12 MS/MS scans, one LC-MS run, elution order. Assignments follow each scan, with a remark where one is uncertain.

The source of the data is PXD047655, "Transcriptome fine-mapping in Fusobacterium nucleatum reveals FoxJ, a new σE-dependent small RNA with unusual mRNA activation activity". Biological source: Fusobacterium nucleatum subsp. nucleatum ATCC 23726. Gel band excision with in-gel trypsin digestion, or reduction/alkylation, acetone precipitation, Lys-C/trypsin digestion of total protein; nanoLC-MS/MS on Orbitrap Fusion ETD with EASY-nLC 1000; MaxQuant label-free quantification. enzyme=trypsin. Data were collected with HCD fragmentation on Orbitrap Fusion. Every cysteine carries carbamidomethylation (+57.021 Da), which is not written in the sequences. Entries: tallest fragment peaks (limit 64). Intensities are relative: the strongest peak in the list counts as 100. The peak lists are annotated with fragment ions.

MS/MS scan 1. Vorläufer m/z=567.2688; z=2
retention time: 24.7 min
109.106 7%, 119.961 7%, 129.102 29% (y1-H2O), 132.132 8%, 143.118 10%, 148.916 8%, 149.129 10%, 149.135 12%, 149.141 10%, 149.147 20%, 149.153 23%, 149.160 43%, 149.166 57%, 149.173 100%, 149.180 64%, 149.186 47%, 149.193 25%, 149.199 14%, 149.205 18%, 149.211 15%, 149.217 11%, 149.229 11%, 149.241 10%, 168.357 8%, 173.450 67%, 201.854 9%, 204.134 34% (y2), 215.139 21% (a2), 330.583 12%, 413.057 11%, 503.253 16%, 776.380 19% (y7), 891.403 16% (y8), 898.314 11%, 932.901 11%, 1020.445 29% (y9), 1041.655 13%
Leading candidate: IEDN[+0.9840]KVDDGK 55%
Observed mass: 1132.523 Da

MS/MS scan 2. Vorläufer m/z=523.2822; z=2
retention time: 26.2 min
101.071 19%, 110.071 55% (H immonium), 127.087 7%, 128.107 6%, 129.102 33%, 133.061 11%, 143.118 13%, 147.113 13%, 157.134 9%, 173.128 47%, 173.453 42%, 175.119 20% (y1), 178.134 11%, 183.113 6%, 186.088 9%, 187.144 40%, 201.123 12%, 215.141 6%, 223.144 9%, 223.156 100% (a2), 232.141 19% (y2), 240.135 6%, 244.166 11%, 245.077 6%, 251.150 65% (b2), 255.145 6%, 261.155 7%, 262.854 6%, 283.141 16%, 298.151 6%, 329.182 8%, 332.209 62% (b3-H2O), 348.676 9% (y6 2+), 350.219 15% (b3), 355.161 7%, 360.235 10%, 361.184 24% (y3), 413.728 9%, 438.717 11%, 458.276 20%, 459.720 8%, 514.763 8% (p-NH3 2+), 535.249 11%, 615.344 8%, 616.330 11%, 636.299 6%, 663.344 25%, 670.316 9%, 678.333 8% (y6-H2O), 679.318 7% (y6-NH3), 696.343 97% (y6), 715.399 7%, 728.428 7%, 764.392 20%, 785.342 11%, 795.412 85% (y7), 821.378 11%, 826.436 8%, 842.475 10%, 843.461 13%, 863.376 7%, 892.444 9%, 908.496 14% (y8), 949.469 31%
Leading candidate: HIVPTHQ[+0.9840]GR 99%
Precursor error: +3.2 ppm
Explained intensity: 48%
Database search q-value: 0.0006
Observed mass: 1044.550 Da

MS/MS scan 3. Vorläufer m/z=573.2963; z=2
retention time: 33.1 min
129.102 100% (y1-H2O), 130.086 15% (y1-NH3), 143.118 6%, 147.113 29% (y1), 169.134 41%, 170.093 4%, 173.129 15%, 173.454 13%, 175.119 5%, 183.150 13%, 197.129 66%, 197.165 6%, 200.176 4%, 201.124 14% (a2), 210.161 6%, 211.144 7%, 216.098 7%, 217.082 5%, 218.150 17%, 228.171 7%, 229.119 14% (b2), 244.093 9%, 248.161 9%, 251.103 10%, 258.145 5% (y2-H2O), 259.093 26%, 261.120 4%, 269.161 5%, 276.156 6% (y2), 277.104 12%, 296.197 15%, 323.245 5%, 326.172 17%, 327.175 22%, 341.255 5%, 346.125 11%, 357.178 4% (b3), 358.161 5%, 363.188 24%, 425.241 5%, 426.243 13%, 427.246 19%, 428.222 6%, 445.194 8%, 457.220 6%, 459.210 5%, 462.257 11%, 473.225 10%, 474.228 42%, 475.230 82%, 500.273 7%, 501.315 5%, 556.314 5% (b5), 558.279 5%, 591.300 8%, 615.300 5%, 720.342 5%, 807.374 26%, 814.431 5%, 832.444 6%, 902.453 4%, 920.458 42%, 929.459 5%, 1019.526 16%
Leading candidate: IN[+0.9840]QAKAENEK 80%
Observed mass: 1144.578 Da

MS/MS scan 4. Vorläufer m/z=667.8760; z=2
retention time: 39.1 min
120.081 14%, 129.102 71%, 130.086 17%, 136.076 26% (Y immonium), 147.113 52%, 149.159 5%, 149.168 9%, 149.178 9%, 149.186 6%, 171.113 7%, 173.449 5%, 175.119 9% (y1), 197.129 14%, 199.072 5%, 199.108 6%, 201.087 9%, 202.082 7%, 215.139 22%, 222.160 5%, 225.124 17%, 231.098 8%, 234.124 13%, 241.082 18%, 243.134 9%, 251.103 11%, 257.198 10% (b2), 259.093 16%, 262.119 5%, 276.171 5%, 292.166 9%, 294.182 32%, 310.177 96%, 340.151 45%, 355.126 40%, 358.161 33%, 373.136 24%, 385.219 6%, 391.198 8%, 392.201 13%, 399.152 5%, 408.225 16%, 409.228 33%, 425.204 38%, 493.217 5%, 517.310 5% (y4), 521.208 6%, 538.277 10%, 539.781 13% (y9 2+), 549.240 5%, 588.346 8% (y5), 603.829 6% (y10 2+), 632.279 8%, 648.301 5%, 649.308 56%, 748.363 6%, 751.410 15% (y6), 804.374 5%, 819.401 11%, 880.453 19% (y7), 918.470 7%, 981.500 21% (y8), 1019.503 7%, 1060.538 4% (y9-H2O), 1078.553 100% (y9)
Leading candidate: KKPTEYATQLR 99%
Precursor error: +1.5 ppm
Explained intensity: 21%
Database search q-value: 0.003
Observed mass: 1333.737 Da

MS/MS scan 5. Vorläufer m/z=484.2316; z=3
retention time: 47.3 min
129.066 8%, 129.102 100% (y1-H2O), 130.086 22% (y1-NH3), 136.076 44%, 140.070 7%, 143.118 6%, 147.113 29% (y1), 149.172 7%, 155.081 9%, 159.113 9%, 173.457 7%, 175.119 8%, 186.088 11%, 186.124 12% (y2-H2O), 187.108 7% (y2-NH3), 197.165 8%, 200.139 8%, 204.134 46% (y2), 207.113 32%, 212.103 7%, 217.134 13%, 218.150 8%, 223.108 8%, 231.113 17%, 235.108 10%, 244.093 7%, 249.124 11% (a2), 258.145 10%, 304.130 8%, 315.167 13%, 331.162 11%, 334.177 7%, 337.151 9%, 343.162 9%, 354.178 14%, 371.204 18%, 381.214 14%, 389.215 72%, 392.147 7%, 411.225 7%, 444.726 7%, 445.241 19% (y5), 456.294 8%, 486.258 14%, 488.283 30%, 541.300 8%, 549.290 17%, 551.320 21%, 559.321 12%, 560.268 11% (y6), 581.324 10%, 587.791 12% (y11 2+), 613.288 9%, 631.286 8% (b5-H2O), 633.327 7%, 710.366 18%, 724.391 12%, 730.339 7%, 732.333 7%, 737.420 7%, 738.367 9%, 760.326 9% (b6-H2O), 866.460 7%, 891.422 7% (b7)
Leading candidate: EFTDREIN[+0.9840]GPSGK 90%
Precursor error: -0.4 ppm
Explained intensity: 31%
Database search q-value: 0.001
Observed mass: 1449.673 Da

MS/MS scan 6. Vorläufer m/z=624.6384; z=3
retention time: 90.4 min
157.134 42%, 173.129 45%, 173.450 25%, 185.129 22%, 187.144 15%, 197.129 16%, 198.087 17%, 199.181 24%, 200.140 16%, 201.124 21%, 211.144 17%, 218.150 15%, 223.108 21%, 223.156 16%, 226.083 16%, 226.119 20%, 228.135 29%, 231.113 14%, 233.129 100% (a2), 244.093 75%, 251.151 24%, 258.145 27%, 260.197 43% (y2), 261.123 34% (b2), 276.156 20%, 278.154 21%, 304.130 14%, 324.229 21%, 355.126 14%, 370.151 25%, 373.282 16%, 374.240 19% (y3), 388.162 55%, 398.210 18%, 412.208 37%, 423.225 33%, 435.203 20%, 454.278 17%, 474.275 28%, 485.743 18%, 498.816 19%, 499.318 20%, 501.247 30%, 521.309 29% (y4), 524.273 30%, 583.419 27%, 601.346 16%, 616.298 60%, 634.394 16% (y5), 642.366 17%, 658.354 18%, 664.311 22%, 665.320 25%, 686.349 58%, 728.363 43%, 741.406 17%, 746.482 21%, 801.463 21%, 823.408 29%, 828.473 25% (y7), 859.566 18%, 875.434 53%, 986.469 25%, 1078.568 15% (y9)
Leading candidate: PYTGIDM[+15.9949]SYGHIFNIK 80%
Observed mass: 1870.893 Da

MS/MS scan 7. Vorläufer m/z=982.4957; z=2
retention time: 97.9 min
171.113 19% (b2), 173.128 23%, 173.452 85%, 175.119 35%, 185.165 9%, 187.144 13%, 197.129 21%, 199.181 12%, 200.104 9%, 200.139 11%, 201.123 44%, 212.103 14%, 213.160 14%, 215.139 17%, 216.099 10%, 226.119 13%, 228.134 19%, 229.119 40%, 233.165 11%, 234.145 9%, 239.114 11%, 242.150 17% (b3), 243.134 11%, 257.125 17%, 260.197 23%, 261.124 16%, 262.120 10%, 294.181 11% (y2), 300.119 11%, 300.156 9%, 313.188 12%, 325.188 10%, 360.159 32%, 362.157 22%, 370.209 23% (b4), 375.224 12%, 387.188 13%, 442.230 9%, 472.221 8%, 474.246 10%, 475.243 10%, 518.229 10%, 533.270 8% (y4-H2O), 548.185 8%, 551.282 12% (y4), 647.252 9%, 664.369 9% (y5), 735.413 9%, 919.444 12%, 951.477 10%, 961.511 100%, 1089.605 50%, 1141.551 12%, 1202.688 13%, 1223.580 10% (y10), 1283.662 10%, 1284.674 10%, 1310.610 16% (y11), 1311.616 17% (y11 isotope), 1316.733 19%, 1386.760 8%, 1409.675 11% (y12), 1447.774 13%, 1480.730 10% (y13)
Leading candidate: IGAQIAVSSDEEVIQEFK isolated at M+1 75% or IGAQ[+0.9840]IAVSSDEEVIQEFK 15%
The extra dalton could be deamidation or an isotope peak.
Observed mass: 1962.977 Da (M+1 peak)

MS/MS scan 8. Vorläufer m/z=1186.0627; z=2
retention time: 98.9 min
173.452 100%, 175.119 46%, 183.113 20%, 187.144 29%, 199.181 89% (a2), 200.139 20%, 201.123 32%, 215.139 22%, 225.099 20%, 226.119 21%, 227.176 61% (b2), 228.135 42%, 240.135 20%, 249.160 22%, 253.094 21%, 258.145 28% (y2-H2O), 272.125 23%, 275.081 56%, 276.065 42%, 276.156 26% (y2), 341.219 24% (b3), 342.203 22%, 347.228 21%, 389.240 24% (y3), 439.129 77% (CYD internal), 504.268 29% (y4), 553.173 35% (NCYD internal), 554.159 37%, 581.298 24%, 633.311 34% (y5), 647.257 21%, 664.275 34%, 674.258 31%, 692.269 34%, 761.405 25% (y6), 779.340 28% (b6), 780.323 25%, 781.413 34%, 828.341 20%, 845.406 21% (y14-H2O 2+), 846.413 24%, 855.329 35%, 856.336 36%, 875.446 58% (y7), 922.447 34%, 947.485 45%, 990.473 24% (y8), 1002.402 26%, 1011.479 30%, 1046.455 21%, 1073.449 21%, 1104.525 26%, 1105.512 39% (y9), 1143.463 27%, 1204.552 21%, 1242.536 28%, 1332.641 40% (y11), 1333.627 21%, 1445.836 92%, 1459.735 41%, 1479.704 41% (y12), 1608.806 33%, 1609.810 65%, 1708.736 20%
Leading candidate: LINCYDIFNLN[+0.9840]DNKEDIEK 75% or LINCYDIFN[+0.9840]LNDNKEDIEK 20%
Same sequence; the site is what is uncertain.
Observed mass: 2370.111 Da

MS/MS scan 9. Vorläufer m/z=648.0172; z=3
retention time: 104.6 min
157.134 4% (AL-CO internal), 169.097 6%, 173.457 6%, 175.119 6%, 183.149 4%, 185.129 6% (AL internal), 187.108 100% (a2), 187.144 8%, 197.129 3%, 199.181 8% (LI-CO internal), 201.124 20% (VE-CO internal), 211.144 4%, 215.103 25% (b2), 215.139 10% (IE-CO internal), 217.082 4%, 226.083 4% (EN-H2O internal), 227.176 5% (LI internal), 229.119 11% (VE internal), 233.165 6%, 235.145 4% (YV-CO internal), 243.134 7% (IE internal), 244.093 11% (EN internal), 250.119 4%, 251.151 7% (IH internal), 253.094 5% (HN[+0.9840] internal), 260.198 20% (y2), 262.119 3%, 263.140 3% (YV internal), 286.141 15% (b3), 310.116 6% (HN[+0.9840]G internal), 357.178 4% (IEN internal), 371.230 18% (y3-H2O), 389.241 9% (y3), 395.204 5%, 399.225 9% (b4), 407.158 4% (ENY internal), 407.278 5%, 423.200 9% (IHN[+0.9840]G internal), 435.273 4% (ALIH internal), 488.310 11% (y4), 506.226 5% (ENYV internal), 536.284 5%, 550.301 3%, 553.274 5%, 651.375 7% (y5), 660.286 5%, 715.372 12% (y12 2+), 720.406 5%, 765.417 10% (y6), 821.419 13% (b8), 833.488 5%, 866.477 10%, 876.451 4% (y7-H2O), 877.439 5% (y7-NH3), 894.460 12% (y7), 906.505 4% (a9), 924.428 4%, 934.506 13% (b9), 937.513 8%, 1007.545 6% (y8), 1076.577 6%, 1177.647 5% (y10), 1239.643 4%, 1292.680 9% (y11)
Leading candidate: DVALIHN[+0.9840]GIIENYVEIK isolated at M+1 90%
Explained intensity: 78%
Observed mass: 1941.030 Da (M+1 peak)

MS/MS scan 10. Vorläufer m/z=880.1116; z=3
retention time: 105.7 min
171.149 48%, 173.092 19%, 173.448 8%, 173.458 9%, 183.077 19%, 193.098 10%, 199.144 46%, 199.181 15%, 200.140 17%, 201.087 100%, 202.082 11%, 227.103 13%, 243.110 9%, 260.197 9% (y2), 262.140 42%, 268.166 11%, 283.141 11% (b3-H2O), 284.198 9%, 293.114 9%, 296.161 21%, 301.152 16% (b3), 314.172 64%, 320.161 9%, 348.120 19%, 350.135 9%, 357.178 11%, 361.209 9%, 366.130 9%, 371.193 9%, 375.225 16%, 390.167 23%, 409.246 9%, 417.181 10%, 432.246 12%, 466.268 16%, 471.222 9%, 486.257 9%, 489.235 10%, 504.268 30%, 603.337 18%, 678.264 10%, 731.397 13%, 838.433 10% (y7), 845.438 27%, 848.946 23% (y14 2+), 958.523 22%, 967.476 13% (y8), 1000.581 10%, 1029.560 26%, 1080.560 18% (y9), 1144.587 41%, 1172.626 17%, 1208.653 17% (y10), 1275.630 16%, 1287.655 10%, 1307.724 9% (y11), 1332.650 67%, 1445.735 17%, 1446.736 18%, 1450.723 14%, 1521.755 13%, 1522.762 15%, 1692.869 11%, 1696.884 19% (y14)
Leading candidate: VSNIDSYYPEYVKLESEYQAIK 80%
Observed mass: 2637.313 Da

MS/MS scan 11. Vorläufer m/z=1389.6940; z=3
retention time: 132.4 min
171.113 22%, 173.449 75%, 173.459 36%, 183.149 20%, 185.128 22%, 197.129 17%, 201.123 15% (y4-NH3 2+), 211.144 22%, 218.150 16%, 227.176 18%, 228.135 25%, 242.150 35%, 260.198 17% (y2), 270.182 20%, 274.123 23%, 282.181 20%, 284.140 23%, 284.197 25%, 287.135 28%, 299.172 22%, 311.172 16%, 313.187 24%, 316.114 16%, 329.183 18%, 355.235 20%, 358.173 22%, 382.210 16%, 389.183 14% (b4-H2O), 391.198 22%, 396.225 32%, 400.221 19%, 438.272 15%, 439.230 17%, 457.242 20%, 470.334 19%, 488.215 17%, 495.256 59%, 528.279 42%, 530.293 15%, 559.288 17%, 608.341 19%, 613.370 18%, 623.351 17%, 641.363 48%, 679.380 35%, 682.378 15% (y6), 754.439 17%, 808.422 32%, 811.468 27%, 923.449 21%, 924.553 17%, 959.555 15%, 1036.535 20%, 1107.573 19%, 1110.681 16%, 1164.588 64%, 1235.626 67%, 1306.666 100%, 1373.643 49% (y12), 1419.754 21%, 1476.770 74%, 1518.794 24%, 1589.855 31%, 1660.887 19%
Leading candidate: YATAISCTDIEGLPAINYLLAVAGTDVPCAEYATYGTIK isolated at M+1 50%
Observed mass: 4166.060 Da (M+1 peak)

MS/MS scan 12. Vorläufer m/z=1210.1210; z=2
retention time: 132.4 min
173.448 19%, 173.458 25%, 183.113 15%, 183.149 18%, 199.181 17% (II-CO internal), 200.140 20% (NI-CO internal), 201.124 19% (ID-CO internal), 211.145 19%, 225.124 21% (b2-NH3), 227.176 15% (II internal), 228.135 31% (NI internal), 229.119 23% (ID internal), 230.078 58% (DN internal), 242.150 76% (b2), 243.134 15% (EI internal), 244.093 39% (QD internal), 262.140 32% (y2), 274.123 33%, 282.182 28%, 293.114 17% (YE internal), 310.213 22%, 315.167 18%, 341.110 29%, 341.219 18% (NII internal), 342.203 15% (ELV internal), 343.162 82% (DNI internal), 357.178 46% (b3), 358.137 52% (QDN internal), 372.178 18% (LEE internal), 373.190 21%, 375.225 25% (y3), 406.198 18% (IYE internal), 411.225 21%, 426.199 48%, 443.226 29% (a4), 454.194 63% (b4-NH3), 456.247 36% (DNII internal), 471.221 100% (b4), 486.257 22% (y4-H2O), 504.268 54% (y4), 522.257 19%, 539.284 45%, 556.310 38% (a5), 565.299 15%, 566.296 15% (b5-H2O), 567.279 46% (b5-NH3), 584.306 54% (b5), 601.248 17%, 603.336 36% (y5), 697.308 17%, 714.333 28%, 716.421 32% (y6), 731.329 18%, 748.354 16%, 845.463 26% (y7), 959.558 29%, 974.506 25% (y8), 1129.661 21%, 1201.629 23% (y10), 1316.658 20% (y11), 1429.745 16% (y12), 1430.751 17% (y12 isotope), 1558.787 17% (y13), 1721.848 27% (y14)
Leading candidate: IQDNIIYEIDNLEELVELDK isolated at M+1 99%
Explained intensity: 71%
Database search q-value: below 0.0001
Observed mass: 2418.227 Da (M+1 peak)